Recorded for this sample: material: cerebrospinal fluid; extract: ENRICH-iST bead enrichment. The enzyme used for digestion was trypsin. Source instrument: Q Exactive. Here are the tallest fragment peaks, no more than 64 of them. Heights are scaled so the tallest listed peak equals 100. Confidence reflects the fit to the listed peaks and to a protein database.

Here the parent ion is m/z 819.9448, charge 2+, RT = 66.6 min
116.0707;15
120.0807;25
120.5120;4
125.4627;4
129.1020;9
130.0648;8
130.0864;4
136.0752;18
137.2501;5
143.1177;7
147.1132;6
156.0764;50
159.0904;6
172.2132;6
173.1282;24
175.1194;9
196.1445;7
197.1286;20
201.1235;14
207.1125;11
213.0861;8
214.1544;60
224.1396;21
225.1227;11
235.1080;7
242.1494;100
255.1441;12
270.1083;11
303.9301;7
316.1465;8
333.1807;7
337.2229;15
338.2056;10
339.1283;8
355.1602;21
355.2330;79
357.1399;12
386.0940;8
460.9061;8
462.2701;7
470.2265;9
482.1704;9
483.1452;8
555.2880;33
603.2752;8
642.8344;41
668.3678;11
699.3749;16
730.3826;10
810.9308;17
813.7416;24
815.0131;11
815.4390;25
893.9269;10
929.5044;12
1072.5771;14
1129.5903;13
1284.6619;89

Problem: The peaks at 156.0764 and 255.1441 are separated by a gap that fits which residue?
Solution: Peak-to-peak difference 99.0677; matches valine (V), residue mass 99.0684.

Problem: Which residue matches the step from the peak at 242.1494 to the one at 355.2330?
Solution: The distance between the peaks is 113.0836, which fits the residue mass of leucine or isoleucine (L/I), 113.0841.

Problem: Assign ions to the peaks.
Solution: 120.0807 = immonium F; 156.0764 = y1; 173.1282 = int(SL-CO); 201.1235 = int(SL); 213.0861 = int(PD); 214.1544 = a2; 224.1396 = b2-H2O; 225.1227 = b2-NH3; 242.1494 = b2; 255.1441 = y2; 270.1083 = int(PDG); 337.2229 = b3-H2O; 338.2056 = b3-NH3; 355.2330 = b3; 357.1399 = int(PDGS); 470.2265 = int(PDGSL); 555.2880 = y5; 642.8344 = y12^2+; 668.3678 = y6; 699.3749 = y13^2+; 815.4390 = y7; 1072.5771 = y10; 1284.6619 = y12

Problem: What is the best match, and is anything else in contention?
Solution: QLLPDGSLFISNVVH
Confidence: 0.99

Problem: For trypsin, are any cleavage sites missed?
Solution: No, none.

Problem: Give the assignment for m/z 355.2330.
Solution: Ion: b3. m/z: 355.2330. Corresponds to the first 3 residues (QLL), charge 1+.

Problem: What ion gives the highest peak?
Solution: m/z 242.1494 is labelled b2, which refers to the first 2 residues (QL), charge 1+.

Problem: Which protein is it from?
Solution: Neogenin (Neo1, P97798), residues 113 to 127.